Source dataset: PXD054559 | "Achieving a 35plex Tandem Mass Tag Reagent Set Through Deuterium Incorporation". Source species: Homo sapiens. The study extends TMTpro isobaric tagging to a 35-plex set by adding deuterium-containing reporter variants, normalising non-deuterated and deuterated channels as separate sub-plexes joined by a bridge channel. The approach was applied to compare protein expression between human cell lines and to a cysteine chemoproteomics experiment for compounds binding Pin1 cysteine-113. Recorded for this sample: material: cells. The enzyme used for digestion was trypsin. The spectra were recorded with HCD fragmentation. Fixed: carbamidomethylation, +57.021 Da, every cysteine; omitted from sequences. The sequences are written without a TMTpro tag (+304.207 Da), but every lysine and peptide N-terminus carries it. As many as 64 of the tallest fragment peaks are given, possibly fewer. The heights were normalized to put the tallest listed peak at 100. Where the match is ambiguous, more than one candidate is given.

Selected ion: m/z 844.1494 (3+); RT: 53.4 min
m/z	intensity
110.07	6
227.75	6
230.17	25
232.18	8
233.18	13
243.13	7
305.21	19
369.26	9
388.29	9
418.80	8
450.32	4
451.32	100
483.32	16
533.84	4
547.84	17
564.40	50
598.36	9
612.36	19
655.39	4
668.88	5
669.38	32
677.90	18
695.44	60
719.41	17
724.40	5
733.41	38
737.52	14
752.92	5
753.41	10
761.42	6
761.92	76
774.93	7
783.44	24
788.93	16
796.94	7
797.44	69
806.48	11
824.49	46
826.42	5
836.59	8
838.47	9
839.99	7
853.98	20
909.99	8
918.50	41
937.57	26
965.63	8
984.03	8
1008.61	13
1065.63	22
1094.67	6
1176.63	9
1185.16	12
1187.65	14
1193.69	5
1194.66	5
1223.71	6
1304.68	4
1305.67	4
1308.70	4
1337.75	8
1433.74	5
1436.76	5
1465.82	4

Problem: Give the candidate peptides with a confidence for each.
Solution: KVEEENQGALEMIK (confident)

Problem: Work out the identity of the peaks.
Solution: internal LE = 243.13, intact tag = 305.21, b1++ = 369.26, b2++ = 418.80, y1 = 451.32, b3++ = 483.32, b4++ = 547.84, y2 = 564.40, b5++ = 612.36, b6++ = 669.38, y3 = 695.44, b7-H2O++ = 724.40, b7++ = 733.41, b1 = 737.52, b8-H2O++ = 752.92, b8-NH3++ = 753.41, b8++ = 761.92, b9-NH3++ = 788.93, b9++ = 797.44, y4-H2O = 806.48, y4 = 824.49, b2 = 836.59, prec-NH3+++ = 838.47, b10++ = 853.98, b11-NH3++ = 909.99, b11++ = 918.50, y5 = 937.57, b3 = 965.63, b12++ = 984.03, y6 = 1008.61, y7 = 1065.63, b4 = 1094.67, y8 = 1193.69, b5 = 1223.71, b6 = 1337.75, b7 = 1465.82

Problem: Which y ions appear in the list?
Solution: y1, y2, y3, y4, y5, y6, y7 and y8.